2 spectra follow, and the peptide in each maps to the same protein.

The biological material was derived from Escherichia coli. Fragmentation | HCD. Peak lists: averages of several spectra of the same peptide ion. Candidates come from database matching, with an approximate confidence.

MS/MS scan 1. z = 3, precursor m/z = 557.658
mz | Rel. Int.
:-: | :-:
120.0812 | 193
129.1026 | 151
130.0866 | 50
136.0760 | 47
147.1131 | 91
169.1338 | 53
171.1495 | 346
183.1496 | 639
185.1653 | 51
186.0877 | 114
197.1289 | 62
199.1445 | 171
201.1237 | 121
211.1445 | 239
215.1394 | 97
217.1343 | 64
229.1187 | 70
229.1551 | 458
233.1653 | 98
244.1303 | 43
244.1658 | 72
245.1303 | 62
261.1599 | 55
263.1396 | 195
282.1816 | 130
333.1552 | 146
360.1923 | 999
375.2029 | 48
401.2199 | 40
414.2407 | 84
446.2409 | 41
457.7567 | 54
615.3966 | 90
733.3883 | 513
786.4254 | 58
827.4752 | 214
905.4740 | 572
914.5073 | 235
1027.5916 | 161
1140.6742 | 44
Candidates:
1. VVANFLLSPDAQLRK (confidence 0.99)
Explained peaks: 120.0812 (F immonium) | 129.1026 (y1-18) | 130.0866 (y1-17) | 147.1131 (y1) | 171.1495 (a2) | 199.1445 (b2) | 333.1552 (internal ANF) | 375.2029 (internal NFL) | 414.2407 (y7^2) | 446.2409 (internal ANFL) | 457.7567 (y8^2) | 615.3966 (y5) | 827.4752 (y7) | 914.5073 (y8) | 1027.5916 (y9) | 1140.6742 (y10)

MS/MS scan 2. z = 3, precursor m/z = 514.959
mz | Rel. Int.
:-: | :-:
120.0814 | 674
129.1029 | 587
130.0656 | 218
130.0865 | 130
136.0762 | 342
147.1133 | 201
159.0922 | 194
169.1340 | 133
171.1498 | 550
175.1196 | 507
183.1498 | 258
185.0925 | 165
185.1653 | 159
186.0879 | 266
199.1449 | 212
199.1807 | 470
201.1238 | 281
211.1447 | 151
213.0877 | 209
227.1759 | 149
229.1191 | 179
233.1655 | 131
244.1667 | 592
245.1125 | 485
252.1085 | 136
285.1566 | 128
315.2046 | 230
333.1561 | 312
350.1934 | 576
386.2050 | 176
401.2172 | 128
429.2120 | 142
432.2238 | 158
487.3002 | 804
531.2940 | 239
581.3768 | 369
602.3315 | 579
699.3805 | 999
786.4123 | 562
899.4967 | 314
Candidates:
1. VVANFLLSPDAQLR (confidence 0.99)
Explained peaks: 120.0814 (F immonium) | 171.1498 (a2) | 175.1196 (y1) | 185.0925 (internal SP) | 186.0879 (internal AN) | 199.1449 (b2) | 199.1807 (internal LL-28) | 201.1238 (internal LS) | 213.0877 (internal PD) | 227.1759 (internal LL) | 285.1566 (internal VAN) | 333.1561 (internal ANF) | 350.1934 (y6^2) | 432.2238 (internal VANF) | 487.3002 (y4) | 531.2940 (b5) | 602.3315 (y5) | 699.3805 (y6) | 786.4123 (y7) | 899.4967 (y8)

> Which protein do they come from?
Protein YnjB (ynjB, P76223).

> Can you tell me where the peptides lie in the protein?
VVANFLLSPDAQLR (315-328), VVANFLLSPDAQLRK (315-329).

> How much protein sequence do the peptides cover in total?
15 of 388 residues (4%).